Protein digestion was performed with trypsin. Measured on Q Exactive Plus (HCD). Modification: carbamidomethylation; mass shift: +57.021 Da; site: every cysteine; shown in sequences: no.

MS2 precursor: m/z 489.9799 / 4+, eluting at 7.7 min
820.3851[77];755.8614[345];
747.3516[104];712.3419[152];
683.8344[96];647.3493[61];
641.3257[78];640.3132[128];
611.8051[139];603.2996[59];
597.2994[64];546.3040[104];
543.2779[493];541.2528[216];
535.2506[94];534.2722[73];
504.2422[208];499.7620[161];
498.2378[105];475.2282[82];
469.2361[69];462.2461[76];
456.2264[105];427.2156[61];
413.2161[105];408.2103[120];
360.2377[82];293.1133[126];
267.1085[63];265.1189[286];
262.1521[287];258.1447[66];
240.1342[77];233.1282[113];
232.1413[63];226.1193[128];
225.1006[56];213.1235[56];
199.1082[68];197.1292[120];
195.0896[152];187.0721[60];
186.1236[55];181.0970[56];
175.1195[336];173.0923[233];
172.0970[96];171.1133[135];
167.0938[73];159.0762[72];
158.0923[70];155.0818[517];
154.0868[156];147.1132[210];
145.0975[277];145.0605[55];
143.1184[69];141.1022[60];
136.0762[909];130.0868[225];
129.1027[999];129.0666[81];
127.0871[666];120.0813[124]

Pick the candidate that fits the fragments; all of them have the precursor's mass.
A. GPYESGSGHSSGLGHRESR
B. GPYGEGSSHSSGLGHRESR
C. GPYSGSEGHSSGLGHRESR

The answer is A. Matches among the b and y ions: 16 for A, 8 for B and 10 for C.

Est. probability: 0.99
Fragment ions:
136.0762 → immonium Y
127.0871 → a2
155.0818 → b2
543.2779 → y10(2+)
755.8614 → y15(2+)
175.1195 → y1
262.1521 → y2
265.1189 → internal YE-28
504.2422 → y15(3+)
499.7620 → y9(2+)
195.0896 → internal GH
712.3419 → y14(2+)
611.8051 → y11(2+)
171.1133 → internal GL
640.3132 → y12(2+)
293.1133 → internal YE
408.2103 → y11(3+)
456.2264 → y13(3+)
747.3516 → y15-17(2+)
683.8344 → y13(2+)
475.2282 → y14(3+)
240.1342 → internal SGL-18
820.3851 → y16(2+)
167.0938 → internal GH-28
534.2722 → y10-18(2+)
158.0923 → y1-17
143.1184 → internal GL-28
258.1447 → internal SGL
427.2156 → y12(3+)
603.2996 → y11-17(2+)
225.1006 → internal HS
145.0605 → internal SG